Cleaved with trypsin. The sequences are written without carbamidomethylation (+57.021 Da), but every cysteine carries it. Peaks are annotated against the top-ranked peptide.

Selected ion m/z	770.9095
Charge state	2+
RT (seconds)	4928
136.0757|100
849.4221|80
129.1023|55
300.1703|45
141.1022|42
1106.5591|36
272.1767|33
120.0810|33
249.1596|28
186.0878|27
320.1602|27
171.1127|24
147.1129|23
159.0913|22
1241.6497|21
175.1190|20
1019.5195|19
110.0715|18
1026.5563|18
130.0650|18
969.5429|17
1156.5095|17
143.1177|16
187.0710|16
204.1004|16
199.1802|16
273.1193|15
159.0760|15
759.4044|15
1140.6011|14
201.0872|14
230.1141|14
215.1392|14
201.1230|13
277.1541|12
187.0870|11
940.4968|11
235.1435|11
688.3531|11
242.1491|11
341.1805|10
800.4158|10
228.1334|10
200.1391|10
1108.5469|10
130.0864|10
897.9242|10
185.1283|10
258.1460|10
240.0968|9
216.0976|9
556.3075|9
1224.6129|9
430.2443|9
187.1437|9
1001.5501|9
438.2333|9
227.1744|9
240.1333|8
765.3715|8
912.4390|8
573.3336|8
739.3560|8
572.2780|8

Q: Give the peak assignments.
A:
159.0913: immonium W
186.0878: y2-H2O
187.0710: y2-NH3
204.1004: y2
272.1767: a2
273.1193: int TNG
300.1703: b2
556.3075: y5-NH3
572.2780: b5
573.3336: y5
688.3531: y6
759.4044: y7
969.5429: y9
1026.5563: y10
1140.6011: y11
1224.6129: y12-NH3
1241.6497: y12

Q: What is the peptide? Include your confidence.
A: LWTNGPIADKLQQG
Reliability: 99%

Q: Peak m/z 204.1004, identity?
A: mz=204.1004; ion=y2; description=the last 2 residues (QG), charge 1+